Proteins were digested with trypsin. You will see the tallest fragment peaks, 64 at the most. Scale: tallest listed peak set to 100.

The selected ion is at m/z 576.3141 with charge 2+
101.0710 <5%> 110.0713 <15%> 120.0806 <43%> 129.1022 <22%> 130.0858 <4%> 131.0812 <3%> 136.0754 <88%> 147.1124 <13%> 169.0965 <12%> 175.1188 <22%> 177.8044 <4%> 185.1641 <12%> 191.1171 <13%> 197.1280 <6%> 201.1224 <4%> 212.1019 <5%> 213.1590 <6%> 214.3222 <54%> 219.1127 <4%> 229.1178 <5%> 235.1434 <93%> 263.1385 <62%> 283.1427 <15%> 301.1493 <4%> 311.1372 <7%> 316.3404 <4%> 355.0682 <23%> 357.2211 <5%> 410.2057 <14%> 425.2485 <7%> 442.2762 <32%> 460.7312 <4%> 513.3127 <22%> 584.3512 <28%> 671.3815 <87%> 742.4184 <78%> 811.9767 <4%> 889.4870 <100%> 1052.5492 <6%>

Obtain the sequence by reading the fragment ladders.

Precursor m/z = 576.3141, charge = 2+, neutral mass = 1150.614 Da.

With water plus a proton (19.018) as the starting point, the y ladder from the C-terminus reads:
y1 175.1188: +156.1010 = R
y ion 442.2762: +267.1574 = an unread stretch
y ion 513.3127: +71.0365 = A
y ion 584.3512: +71.0385 = A
y ion 671.3815: +87.0303 = S
y ion 742.4184: +71.0369 = A
y ion 889.4870: +147.0686 = F
y ion 1052.5492: +163.0622 = Y
From the final y ion to the whole peptide (MH+): 99.07 = V

From a start of one proton (1.007), the b ions read from the N-terminal end:
b2 263.1385: +262.1312 = tentatively V + Y, order unknown
b3 410.2057: +147.0672 = F

Reading, N- to C-terminus: VYFASAA<267.1574>R (unresolved stretches are given as masses).

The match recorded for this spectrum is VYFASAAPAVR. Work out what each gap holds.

267.1574 = PAV (calculated 267.158)
Peptide mass: 1150.613 Da (calculated).

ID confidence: near certain, 99%
Peak annotations:
175.12: y1
442.28: y4
513.31: y5
584.35: y6
671.38: y7
742.42: y8
889.49: y9
1052.55: y10
263.14: b2
410.21: b3
425.25: y4-NH3
235.14: a2
169.10: internal-AP
191.12: internal-FA-CO
219.11: internal-FA
283.14: internal-YF-CO
301.15: internal-ASAA
311.14: internal-YF
120.08: F immonium
136.08: Y immonium